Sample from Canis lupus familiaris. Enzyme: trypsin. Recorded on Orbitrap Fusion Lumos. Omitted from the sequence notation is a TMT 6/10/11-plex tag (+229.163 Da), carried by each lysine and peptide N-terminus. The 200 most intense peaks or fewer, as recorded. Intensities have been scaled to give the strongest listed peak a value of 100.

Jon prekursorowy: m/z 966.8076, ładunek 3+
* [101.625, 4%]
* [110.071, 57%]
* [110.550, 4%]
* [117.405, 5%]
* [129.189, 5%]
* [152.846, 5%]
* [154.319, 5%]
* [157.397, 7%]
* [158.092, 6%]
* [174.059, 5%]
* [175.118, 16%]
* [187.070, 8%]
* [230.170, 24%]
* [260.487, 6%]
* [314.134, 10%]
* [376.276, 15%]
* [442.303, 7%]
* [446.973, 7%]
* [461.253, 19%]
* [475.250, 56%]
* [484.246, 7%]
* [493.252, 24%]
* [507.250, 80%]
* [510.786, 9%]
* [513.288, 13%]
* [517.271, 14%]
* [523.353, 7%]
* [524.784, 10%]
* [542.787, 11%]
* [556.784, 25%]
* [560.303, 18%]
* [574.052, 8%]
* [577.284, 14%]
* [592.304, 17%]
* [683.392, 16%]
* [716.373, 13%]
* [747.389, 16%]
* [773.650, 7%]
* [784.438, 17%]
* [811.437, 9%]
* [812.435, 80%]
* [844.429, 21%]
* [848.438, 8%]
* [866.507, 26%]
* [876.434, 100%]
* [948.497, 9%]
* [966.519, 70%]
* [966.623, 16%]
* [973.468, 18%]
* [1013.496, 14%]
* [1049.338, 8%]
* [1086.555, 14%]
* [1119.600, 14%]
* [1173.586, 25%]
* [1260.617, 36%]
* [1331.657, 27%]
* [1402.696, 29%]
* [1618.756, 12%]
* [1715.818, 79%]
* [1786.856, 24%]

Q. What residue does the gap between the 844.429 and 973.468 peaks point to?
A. The separation is 129.039, consistent with glutamate (E) at residue mass 129.043.

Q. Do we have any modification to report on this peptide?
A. Yes, this peptide carries oxidation on M1.

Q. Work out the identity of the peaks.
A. 110.071 imm. H; 158.092 y1-NH3; 175.118 y1; 187.070 int(GE); 230.170 tag ion; 314.134 int(PSE); 507.250 b7++; 513.288 b3-CH4SO; 517.271 y5; 556.784 b8++; 577.284 b3; 592.304 b9++; 683.392 b5-CH4SO; 716.373 y7; 747.389 b5; 812.435 b6-CH4SO; 844.429 y8; 848.438 a6; 876.434 b6; 973.468 y9; 1013.496 b7; 1086.555 y10; 1119.600 b9-CH4SO; 1173.586 y11; 1260.617 y12; 1331.657 y13; 1402.696 y14; 1618.756 y16; 1715.818 y17; 1786.856 y18

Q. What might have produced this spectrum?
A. M[Oxidation]AEIGEHVAPSEAASSLEQAQAAAER (confident)

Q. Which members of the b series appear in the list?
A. b3, b5, b6, b7, b8 and b9.

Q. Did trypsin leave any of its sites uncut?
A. None present.